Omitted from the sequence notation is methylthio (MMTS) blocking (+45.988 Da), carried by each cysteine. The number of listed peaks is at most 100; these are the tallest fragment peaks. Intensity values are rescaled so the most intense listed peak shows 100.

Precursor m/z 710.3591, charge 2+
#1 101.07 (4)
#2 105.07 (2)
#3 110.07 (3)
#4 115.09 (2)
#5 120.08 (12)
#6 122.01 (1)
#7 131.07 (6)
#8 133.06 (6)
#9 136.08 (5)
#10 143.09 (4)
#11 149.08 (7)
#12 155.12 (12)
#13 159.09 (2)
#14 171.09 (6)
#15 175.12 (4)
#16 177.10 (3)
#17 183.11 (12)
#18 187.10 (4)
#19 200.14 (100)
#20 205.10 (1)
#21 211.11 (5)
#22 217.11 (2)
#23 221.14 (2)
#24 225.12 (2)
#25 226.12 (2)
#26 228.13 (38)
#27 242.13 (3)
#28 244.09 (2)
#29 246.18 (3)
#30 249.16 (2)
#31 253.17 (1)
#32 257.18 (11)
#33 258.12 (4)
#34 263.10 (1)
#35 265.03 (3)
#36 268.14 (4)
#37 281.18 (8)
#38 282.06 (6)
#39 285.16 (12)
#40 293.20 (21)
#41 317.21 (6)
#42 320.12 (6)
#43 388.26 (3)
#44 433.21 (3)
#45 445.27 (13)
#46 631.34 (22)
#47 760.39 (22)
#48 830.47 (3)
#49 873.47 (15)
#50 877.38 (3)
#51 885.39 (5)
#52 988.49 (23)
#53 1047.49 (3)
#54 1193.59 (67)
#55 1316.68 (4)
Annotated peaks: 246.18 is y2, 388.26 is y4, 631.34 is y7, 760.39 is y8, 873.47 is y9, 988.49 is y10, 228.13 is b2, 285.16 is b3, 211.11 is b2-NH3, 200.14 is a2, 177.10 is internal GF-CO, 205.10 is internal GF, 244.09 is internal GEG, 263.10 is internal FD, 320.12 is internal GFD, 433.21 is internal IGFD, 120.08 is F immonium
Candidates:
* NIGFDIEGEGAAVK	0.99
Formula: C62H98N16O22
Matched intensity: 52%
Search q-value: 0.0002
Observed mass: 1418.704 Da
Residues the ladder does not order: N1-I2, G8-G10, V13-K14

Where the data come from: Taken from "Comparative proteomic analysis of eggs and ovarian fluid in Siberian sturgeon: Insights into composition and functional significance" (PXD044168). Sample organism: Acipenser baerii. Cleavage enzyme: trypsin. Mass spectrometer: Orbitrap Exploris 480.